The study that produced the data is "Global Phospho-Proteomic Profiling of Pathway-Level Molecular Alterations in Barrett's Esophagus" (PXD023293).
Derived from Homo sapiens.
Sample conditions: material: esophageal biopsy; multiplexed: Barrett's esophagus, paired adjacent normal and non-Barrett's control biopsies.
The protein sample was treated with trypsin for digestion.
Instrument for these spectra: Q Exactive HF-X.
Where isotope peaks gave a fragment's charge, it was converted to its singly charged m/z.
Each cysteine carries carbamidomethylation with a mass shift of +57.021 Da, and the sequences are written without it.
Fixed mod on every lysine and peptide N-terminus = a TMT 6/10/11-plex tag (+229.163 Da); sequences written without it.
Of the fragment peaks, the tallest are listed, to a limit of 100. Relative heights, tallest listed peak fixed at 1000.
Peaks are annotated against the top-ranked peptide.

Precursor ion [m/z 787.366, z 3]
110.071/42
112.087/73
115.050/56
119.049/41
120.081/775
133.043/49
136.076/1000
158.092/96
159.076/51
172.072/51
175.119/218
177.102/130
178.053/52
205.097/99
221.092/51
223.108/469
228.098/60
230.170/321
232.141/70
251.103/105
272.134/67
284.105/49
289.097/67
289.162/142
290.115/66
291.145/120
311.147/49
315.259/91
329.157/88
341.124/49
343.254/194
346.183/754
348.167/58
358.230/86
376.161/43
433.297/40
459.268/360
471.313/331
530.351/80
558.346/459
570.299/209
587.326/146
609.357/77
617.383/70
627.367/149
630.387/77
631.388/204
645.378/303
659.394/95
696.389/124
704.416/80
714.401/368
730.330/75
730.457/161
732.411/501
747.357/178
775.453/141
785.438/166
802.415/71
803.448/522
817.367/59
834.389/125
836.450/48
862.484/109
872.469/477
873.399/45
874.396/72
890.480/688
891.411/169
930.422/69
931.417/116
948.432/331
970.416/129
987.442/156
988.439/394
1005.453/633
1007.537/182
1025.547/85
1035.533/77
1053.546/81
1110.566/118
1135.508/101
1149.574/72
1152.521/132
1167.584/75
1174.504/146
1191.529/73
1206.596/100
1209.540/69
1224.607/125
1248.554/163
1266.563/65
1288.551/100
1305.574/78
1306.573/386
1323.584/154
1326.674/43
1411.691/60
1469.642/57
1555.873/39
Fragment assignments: 175.119 y1; 232.141 y2; 346.183 y3; 1469.642 y15; 834.389 b5; 891.411 b6; 948.432 b7; 1005.453 b8; 158.092 y1-NH3; 329.157 y3-NH3; 1266.563 y12-H2O; 817.367 b5-NH3; 873.399 b6-H2O; 874.396 b6-NH3; 930.422 b7-H2O; 931.417 b7-NH3; 987.442 b8-H2O; 988.439 b8-NH3; 290.115 MTG internal; 112.087 imm(R-NH3); 136.076 imm(Y)
Interpretation: M[Oxidation]M[Oxidation]NVPGGGAAAVMMTGYNNGR
Estimated probability: 85%
Monoisotopic mass: 2359.0744 Da; Intensity explained: 28%; Protein: Isoform 2 of SH3 and multiple ankyrin repeat domains protein 2 (SHANK2, Q9UPX8-2); Position in protein: 2-22; Species: Homo sapiens; Observed mass: 2359.076 Da